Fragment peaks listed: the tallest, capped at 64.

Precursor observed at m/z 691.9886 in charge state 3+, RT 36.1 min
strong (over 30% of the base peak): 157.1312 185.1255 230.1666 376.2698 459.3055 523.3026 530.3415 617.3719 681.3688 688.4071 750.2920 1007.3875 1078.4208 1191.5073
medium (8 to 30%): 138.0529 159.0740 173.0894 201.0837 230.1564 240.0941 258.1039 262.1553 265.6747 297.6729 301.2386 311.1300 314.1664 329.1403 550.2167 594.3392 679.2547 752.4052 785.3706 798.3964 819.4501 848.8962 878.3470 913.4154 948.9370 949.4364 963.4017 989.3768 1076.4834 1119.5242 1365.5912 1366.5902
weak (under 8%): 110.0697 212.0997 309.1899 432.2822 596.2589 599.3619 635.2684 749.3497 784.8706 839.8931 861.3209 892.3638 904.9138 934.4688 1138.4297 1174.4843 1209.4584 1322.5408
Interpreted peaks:
m/z 376.2698: y(1)
m/z 523.3026: y(2)
m/z 262.1553: y(2)++
m/z 594.3392: y(3)
m/z 297.6729: y(3)++
m/z 681.3688: y(4)
m/z 752.4052: y(5)
m/z 185.1255: b(2)
m/z 314.1664: b(3)
m/z 798.3964: b(7)
m/z 1076.4834: b(9)
m/z 1191.5073: b(10)
m/z 596.2589: b(10)++
m/z 1322.5408: b(11)
m/z 459.3055: y(2)-CH4SO
m/z 230.1564: y(2)-CH4SO++
m/z 530.3415: y(3)-CH4SO
m/z 265.6747: y(3)-CH4SO++
m/z 617.3719: y(4)-CH4SO
m/z 688.4071: y(5)-CH4SO
m/z 819.4501: y(6)-CH4SO
m/z 934.4688: y(7)-CH4SO
m/z 1174.4843: b(10)-NH3
m/z 157.1312: a(2)
m/z 311.1300: internal AEQ-H2O
m/z 329.1403: internal AEQ
m/z 550.2167: internal RYDD
m/z 230.1666: intact tag
Leading candidate: LAEQAERYDDMASAM[Oxidation]K[TMT6plex] [99%]
PTMs: oxidation on M15 and a TMT 6/10/11-plex tag on K16 | Precursor error: -13.0 ppm | Matched intensity: 68% | Bonds covered: 10 of 15 | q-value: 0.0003 | Organism: Mus musculus | Neutral mass: 2072.944 Da

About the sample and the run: Sample source (organism): Mus musculus. Sample conditions: run type: fraction series; material: striatum; mixed conditions: vehicle + L-dopa and sitagliptin + L-dopa; fraction: fraction 01. Digestion of the proteins employed trypsin. Data were collected with HCD fragmentation on Orbitrap Exploris 240.